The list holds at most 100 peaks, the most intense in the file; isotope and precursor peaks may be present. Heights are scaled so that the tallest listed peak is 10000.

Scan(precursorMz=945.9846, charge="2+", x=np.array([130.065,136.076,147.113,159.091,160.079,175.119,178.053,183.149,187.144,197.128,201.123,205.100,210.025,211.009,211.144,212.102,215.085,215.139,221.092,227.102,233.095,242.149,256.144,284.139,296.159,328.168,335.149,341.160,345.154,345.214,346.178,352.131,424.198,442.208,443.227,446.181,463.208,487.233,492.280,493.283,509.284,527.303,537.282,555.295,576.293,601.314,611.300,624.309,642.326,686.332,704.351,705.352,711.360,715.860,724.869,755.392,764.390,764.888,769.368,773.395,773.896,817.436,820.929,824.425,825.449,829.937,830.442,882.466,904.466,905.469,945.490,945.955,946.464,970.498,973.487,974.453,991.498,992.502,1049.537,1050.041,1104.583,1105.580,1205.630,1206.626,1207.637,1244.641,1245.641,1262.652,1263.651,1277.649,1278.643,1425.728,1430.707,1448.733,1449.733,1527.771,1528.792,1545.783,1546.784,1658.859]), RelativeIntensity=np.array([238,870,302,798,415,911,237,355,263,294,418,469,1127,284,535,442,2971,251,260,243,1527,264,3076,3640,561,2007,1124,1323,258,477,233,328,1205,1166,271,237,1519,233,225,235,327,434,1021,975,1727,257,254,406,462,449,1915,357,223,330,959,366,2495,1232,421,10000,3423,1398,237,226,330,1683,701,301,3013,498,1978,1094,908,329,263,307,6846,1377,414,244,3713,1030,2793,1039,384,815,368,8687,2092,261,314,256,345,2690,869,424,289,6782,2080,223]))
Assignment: MTLPWGTLSSLQLQC[Carbamidomethyl]R
Match confidence: 99%
Competing matches: -
Modified residues: carbamidomethylation on C15 | Elemental formula: C82H135N23O24S2 | Calculated monoisotopic mass: 1889.9492 Da | Share of listed intensity explained: 85% | Bond coverage: 14 of 15 | Protein: Lysine-specific demethylase 9 (Rsbn1, Q80T69) | Location: 506-521 | Observed mass: 1889.955 Da | Residues the ladder does not order: M1-T2
Peak identities: imm W (159.09); y1 (175.12); internal LP-28 (183.15); internal TL-28 (187.14); internal TL-18 (197.13); internal LS (201.12); a2 (205.10); internal LP (211.14); b2-18 (215.09); internal TL (215.14); b2 (233.10); internal LQ (242.15); internal PW-28 (256.14); internal PW (284.14); b3-18 (328.17); y2 (335.15); internal PWG (341.16); internal WGT (345.15); b3 (346.18); internal PWGT (442.21); b4 (443.23); y3-17 (446.18); y3 (463.21); internal PWGTL (555.30); y4 (576.29); b5-18 (611.30); internal PWGTLS (642.33); b6 (686.33); y5 (704.35); y5 iso1 (705.35); y12-18^2 (715.86); y12^2 (724.87); y13-18^2 (764.39); y13-18^2 iso1 (764.89); b7-18 (769.37); y13^2 (773.40); y13^2 iso1 (773.90); y6 (817.44); y14-18^2 (820.93); y14^2 (829.94); y14^2 iso1 (830.44); y7 (904.47); y7 iso1 (905.47); y8-18 (973.49); y8 (991.50); y8 iso1 (992.50); y9 (1104.58); y9 iso1 (1105.58); y10 (1205.63); y10 iso1 (1206.63); y10 iso2 (1207.64); y11-18 (1244.64); y11-18 iso1 (1245.64); y11 (1262.65); y11 iso1 (1263.65); y12-18 (1430.71); y12 (1448.73); y12 iso1 (1449.73); y13-18 (1527.77); y13-18 iso1 (1528.79); y13 (1545.78); y13 iso1 (1546.78); y14 (1658.86)

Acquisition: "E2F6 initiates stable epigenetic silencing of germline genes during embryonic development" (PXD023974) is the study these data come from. The sample was prepared from Mus musculus. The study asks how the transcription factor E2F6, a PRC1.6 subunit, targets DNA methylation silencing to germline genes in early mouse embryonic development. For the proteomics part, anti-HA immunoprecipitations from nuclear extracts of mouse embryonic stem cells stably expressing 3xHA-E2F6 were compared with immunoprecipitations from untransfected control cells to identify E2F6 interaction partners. Conditions of this sample: strain: E14TG2a embryonic stem cells; material: nuclear extract; genotype: 3xHA-E2F6 expressing; treatment: anti-HA immunoprecipitation. MS used: Q Exactive Plus.